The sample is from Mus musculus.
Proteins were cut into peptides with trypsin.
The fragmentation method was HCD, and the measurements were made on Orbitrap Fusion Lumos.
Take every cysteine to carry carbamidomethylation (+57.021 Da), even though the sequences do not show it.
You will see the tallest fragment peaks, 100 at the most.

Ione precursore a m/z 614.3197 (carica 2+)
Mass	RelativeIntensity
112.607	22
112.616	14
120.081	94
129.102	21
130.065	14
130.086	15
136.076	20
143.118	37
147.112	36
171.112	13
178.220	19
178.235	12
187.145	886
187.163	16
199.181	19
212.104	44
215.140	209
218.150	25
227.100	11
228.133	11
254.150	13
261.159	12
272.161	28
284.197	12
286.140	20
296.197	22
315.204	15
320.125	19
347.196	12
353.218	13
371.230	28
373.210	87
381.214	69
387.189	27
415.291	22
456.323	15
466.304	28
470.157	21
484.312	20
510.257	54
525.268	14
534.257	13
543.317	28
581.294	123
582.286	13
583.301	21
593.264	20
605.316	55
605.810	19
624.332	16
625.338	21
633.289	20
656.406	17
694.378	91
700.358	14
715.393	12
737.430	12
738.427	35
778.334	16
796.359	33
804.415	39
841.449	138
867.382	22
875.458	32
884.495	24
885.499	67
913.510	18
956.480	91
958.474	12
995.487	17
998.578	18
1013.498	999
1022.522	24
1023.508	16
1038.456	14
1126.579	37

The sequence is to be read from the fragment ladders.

Charge 2+ and m/z 614.3197 put the neutral mass of the precursor at 1226.625 Da.

y series, read from the C-terminus, starting from water plus a proton (19.018):
y1 147.112: +128.094 = K
y2 218.150: +71.038 = A
y3 381.214: +163.064 = Y
y4 510.257: +129.043 = E
y5 581.294: +71.037 = A
y6 694.378: +113.084 = L/I
y7 841.449: +147.071 = F
y8 956.480: +115.031 = D
y9 1013.498: +57.018 = G
y10 1126.579: +113.081 = L/I
End of the y ladder to MH+: 101.05 = T

From the N-terminus, the b series, with one proton (1.007) as its origin:
b2 215.140: +214.133 = possibly L/I + T
b3 272.161: +57.021 = G
b4 387.189: +115.028 = D
b5 534.257: +147.068 = F

Sequence matched: TLGDFLAEYAK (theoretical mass 1226.618 Da). Telling L from I takes more than these masses.

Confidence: 0.99
Peak identities:
mz,ion
1013.498,y9+
187.145,a2+
215.140,b2+
841.449,y7+
581.294,y5+
120.081,immonium F
956.480,y8+
694.378,y6+
381.214,y3+
605.316,p-H2O++
510.257,y4+
143.118,int(LG-CO)
1126.579,y10+
147.112,y1+
272.161,b3+
387.189,b4+
218.150,y2+
129.102,y1-H2O+
136.076,immonium Y
286.140,int(LGD)
320.125,int(GDF)
605.810,p-NH3++
995.487,y9-H2O+
130.086,y1-NH3+
254.150,b3-H2O+
171.112,int(LG)
534.257,b5+
261.159,int(FL)